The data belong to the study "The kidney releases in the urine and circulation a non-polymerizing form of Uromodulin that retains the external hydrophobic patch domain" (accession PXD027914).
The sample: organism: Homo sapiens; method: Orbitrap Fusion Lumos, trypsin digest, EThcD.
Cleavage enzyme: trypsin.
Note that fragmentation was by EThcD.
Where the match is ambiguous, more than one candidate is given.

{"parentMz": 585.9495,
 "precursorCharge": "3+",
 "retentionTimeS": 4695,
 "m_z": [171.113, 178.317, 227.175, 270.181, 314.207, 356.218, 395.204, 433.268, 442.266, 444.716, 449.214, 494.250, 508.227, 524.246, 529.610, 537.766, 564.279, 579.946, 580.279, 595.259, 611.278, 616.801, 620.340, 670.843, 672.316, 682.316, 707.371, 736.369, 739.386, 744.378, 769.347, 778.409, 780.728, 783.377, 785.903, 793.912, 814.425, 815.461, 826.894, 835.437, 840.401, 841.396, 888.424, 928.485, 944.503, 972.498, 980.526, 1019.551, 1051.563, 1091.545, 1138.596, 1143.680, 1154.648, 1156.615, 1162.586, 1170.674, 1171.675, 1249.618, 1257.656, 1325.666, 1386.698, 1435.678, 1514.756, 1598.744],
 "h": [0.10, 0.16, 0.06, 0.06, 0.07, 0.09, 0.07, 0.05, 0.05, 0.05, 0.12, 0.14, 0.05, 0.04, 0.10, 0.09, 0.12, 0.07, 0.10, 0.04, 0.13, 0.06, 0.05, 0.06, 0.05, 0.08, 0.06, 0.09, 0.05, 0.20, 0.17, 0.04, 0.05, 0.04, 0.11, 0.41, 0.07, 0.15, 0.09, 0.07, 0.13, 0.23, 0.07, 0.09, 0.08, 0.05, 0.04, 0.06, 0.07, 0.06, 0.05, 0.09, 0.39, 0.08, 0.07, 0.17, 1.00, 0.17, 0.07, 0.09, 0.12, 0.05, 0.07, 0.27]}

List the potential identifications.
{"SSIAC[+57.0215]NLAAVSASEGYR": "99%"}

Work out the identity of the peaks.
395.204 -> y3 | 524.246 -> y4 | 611.278 -> y5 | 682.316 -> y6 | 769.347 -> y7 | 508.227 -> z4 | 595.259 -> z5 | 783.377 -> z15²⁺ | 826.894 -> z16²⁺ | 888.424 -> b9 | 1091.545 -> c11 | 1162.586 -> c12 | 1249.618 -> c13 | 1435.678 -> c15 | 1598.744 -> c16 | 579.946 -> precursor-H2O³⁺ | 580.279 -> precursor-H2O³⁺ isotope

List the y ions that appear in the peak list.
y3, y4, y5, y6 and y7.

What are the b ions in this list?
b9.

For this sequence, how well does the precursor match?
The calculated m/z equals 585.9492; accordingly, the error equals +0.5 ppm.

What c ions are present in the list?
c11, c12, c13, c15 and c16.